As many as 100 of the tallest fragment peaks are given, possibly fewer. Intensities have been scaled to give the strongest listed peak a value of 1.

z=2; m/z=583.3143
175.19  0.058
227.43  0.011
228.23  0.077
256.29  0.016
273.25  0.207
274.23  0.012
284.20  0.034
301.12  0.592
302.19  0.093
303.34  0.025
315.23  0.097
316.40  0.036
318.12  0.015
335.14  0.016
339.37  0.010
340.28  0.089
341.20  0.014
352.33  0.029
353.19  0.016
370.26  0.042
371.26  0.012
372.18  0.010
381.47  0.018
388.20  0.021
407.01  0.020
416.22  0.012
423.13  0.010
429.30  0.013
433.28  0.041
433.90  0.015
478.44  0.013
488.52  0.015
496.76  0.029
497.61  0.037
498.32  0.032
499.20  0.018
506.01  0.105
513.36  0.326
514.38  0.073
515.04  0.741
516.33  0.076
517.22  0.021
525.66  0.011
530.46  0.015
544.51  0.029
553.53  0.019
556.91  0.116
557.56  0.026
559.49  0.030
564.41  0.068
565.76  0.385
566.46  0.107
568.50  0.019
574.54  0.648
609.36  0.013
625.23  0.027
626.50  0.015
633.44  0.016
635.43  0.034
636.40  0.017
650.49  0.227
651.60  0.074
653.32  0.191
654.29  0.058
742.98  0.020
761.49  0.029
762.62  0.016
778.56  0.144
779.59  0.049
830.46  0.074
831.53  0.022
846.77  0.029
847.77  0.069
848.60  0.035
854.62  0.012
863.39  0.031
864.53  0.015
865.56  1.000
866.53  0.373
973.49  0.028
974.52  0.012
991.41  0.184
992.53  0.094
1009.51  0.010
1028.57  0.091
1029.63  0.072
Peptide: HYSQHPIKR - high, 99%
Modified residues: none; Calculated mass: 1164.6152 Da; Mass error: -1.0 ppm; Share of listed intensity explained: 74%; Cleavages seen: 7 of 8; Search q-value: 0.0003; Order not fixed by the main ion series: P6-I7
Marked peaks:
* 175.19 = y1
* 273.25 = a2
* 301.12 = b2
* 370.26 = b3-H2O
* 371.26 = b3-H2O 13C
* 388.20 = b3
* 433.28 = y7++
* 498.32 = b4-H2O
* 506.01 = y8-H2O++
* 513.36 = y4
* 514.38 = y4 13C
* 515.04 = y8++
* 516.33 = b4
* 517.22 = b4 13C
* 574.54 = precursor-H2O++
* 635.43 = b5-H2O
* 636.40 = b5-H2O 13C
* 650.49 = y5
* 651.60 = y5 13C
* 653.32 = b5
* 654.29 = b5 13C
* 761.49 = y6-NH3
* 762.62 = y6-NH3 13C
* 778.56 = y6
* 779.59 = y6 13C
* 863.39 = b7
* 864.53 = b7 13C
* 865.56 = y7
* 866.53 = y7 13C
* 973.49 = b8-H2O
* 991.41 = b8
* 992.53 = b8 13C
* 1028.57 = y8
* 1029.63 = y8 13C

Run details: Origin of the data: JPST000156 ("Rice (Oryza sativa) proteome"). The sample under study is from Oryza sativa. Protease used: trypsin. Spectra were acquired on LTQ Orbitrap. Fragments were measured at unit resolution, so match them within 0.5 m/z.